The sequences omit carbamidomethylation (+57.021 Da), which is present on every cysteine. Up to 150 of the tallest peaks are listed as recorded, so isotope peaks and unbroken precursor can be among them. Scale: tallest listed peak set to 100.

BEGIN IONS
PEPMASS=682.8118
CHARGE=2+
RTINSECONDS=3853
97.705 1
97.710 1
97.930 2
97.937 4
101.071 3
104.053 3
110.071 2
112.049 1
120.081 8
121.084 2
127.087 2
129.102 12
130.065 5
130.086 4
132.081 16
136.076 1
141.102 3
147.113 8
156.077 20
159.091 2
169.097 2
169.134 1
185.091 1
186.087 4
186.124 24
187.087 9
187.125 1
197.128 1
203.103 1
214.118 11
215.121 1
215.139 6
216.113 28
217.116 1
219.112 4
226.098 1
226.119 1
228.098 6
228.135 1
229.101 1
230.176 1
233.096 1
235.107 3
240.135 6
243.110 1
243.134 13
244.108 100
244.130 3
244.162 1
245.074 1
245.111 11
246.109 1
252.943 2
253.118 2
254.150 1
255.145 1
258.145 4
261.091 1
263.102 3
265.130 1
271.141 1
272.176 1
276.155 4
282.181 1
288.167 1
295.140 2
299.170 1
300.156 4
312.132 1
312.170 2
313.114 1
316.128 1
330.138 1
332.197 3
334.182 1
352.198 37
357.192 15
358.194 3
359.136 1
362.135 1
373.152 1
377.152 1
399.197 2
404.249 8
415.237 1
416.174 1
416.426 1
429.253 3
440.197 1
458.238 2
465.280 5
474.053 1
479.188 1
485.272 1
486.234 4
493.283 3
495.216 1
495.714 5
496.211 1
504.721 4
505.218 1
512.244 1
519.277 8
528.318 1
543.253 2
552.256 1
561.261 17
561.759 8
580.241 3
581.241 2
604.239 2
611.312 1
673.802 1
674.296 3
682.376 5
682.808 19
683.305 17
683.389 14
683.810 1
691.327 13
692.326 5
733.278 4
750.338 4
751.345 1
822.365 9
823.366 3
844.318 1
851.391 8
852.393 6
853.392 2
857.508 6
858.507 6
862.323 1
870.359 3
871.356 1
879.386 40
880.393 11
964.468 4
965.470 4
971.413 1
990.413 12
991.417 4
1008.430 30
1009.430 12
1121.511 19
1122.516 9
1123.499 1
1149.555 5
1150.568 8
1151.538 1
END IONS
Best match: GWLEGMGDDKEK
ID confidence: very strong, 99%
Next best: n/a
Chemical formula: C58H89N15O21S; Calculated monoisotopic mass: 1363.6078 Da; Share of listed intensity explained: 58%; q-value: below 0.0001; Organism: Nematostella vectensis; Neutral mass: 1363.609 Da; Residues the ladder does not order: G1-W2, G7-D8
Assignments: 104.05 [imm M]; 129.10 [y1-H2O+]; 130.09 [y1-NH3+]; 147.11 [y1+]; 159.09 [imm W]; 215.14 [int. LE-CO]; 216.11 [a2+]; 217.12 [a2+ isotope]; 226.10 [b2-H2O+]; 243.13 [int. LE]; 244.11 [b2+]; 244.13 [int. DK]; 258.15 [y2-H2O+]; 276.16 [y2+]; 300.16 [int. LEG]; 357.19 [b3+]; 358.19 [b3+ isotope]; 404.25 [y3+]; 416.17 [int. GDDK]; 440.20 [y8++]; 458.24 [a4+]; 486.23 [b4+]; 495.71 [y9-H2O++]; 504.72 [y9++]; 505.22 [y9++ isotope]; 519.28 [y4+]; 543.25 [b5+]; 552.26 [y10-H2O++]; 561.26 [y10++]; 561.76 [y10++ isotope]; 673.80 [prec-H2O++]; 674.30 [b6+]; 682.81 [prec++]; 683.31 [prec++ isotope]; 683.81 [prec++ 2nd isotope]; 691.33 [y6+]; 692.33 [y6+ isotope]; 822.37 [y7+]; 823.37 [y7+ isotope]; 879.39 [y8+]; 880.39 [y8+ isotope]; 990.41 [y9-H2O+]; 991.42 [y9-H2O+ isotope]; 1008.43 [y9+]; 1009.43 [y9+ isotope]; 1121.51 [y10+]; 1122.52 [y10+ isotope]
Likely interfering peptide: NVGQITGLTGCDK (2+), giving 214.12 [b2+]; 271.14 [b3+]; 399.20 [b4+]; 479.19 [y4+]; 580.24 [y5+]; 851.39 [y8+]; 1149.56 [y11+]

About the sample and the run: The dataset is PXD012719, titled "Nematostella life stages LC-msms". The material is from Nematostella vectensis. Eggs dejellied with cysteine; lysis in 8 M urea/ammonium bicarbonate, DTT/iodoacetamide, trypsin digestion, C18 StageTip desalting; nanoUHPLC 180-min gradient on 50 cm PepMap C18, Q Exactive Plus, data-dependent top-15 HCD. The digestion used trypsin. The peptide ions were fragmented by HCD.